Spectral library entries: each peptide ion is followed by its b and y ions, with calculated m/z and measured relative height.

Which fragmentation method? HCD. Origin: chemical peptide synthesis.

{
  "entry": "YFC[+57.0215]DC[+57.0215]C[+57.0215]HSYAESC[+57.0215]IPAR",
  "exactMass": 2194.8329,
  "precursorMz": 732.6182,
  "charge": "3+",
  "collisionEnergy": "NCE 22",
  "ions": [
  {"x": 175.119, "h": 3, "label": "y1"},
  {"x": 311.139, "h": 27, "label": "b2"},
  {"x": 343.209, "h": 16, "label": "y3"},
  {"x": 452.221, "h": 2, "label": "y8²⁺"},
  {"x": 456.293, "h": 4, "label": "y4"},
  {"x": 471.170, "h": 7, "label": "b3"},
  {"x": 565.678, "h": 5, "label": "b8²⁺"},
  {"x": 586.197, "h": 3, "label": "b4"},
  {"x": 616.324, "h": 9, "label": "y5"},
  {"x": 645.798, "h": 2, "label": "y11²⁺"},
  {"x": 647.210, "h": 5, "label": "b9²⁺"},
  {"x": 682.728, "h": 5, "label": "b10²⁺"},
  {"x": 703.356, "h": 15, "label": "y6"},
  {"x": 725.814, "h": 6, "label": "y12²⁺"},
  {"x": 747.250, "h": 8, "label": "b11²⁺"},
  {"x": 790.766, "h": 4, "label": "b12²⁺"},
  {"x": 805.829, "h": 9, "label": "y13²⁺"},
  {"x": 832.398, "h": 10, "label": "y7"},
  {"x": 863.343, "h": 21, "label": "y14²⁺"},
  {"x": 870.781, "h": 2, "label": "b13²⁺"},
  {"x": 903.435, "h": 10, "label": "y8"},
  {"x": 927.323, "h": 3, "label": "b14²⁺"},
  {"x": 943.358, "h": 100, "label": "y15²⁺"},
  {"x": 1016.892, "h": 12, "label": "y16²⁺"},
  {"x": 1153.531, "h": 4, "label": "y10"}
]
}

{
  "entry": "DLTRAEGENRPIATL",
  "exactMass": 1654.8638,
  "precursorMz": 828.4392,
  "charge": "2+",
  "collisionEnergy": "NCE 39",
  "ions": [
  {"x": 132.102, "h": 16, "label": "y1"},
  {"x": 229.118, "h": 82, "label": "b2"},
  {"x": 233.150, "h": 50, "label": "y2"},
  {"x": 304.187, "h": 7, "label": "y3"},
  {"x": 330.166, "h": 22, "label": "b3"},
  {"x": 486.267, "h": 49, "label": "b4"},
  {"x": 493.731, "h": 5, "label": "b9²⁺"},
  {"x": 557.304, "h": 17, "label": "b5"},
  {"x": 571.781, "h": 45, "label": "b10²⁺"},
  {"x": 620.307, "h": 5, "label": "b11²⁺"},
  {"x": 663.860, "h": 15, "label": "y12²⁺"},
  {"x": 670.425, "h": 10, "label": "y6"},
  {"x": 676.849, "h": 5, "label": "b12²⁺"},
  {"x": 686.347, "h": 58, "label": "b6"},
  {"x": 712.368, "h": 8, "label": "b13²⁺"},
  {"x": 714.384, "h": 66, "label": "y13²⁺"},
  {"x": 743.368, "h": 16, "label": "b7"},
  {"x": 762.892, "h": 13, "label": "b14²⁺"},
  {"x": 770.926, "h": 100, "label": "y14²⁺"},
  {"x": 784.468, "h": 61, "label": "y7"},
  {"x": 872.411, "h": 62, "label": "b8"},
  {"x": 913.510, "h": 7, "label": "y8"},
  {"x": 970.532, "h": 63, "label": "y9"},
  {"x": 986.454, "h": 39, "label": "b9"},
  {"x": 1099.574, "h": 33, "label": "y10"},
  {"x": 1142.555, "h": 2, "label": "b10"},
  {"x": 1170.611, "h": 57, "label": "y11"}
]
}

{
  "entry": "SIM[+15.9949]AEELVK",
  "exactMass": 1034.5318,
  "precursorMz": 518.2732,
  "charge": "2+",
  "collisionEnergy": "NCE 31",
  "ions": [
  {"x": 147.113, "h": 16, "label": "y1"},
  {"x": 201.123, "h": 36, "label": "b2"},
  {"x": 246.181, "h": 9, "label": "y2"},
  {"x": 348.159, "h": 7, "label": "b3"},
  {"x": 359.265, "h": 8, "label": "y3"},
  {"x": 418.215, "h": 17, "label": "y7²⁺"},
  {"x": 474.757, "h": 6, "label": "y8²⁺"},
  {"x": 488.308, "h": 10, "label": "y4"},
  {"x": 617.350, "h": 14, "label": "y5"},
  {"x": 688.388, "h": 50, "label": "y6"},
  {"x": 835.423, "h": 100, "label": "y7"}
]
}

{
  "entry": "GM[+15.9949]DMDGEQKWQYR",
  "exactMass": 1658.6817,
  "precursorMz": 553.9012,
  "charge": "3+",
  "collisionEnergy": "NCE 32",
  "ions": [
  {"x": 175.119, "h": 27, "label": "y1"},
  {"x": 205.064, "h": 19, "label": "b2"},
  {"x": 320.091, "h": 21, "label": "b3"},
  {"x": 338.182, "h": 16, "label": "y2"},
  {"x": 390.711, "h": 5, "label": "y5²⁺"},
  {"x": 454.741, "h": 6, "label": "y6²⁺"},
  {"x": 466.241, "h": 30, "label": "y3"},
  {"x": 519.262, "h": 4, "label": "y7²⁺"},
  {"x": 547.773, "h": 53, "label": "y8²⁺"},
  {"x": 605.286, "h": 53, "label": "y9²⁺"},
  {"x": 652.320, "h": 78, "label": "y4"},
  {"x": 670.806, "h": 32, "label": "y10²⁺"},
  {"x": 728.320, "h": 100, "label": "y11²⁺"},
  {"x": 780.415, "h": 29, "label": "y5"},
  {"x": 908.474, "h": 16, "label": "y6"},
  {"x": 1037.516, "h": 4, "label": "y7"},
  {"x": 1094.538, "h": 13, "label": "y8"},
  {"x": 1209.565, "h": 11, "label": "y9"}
]
}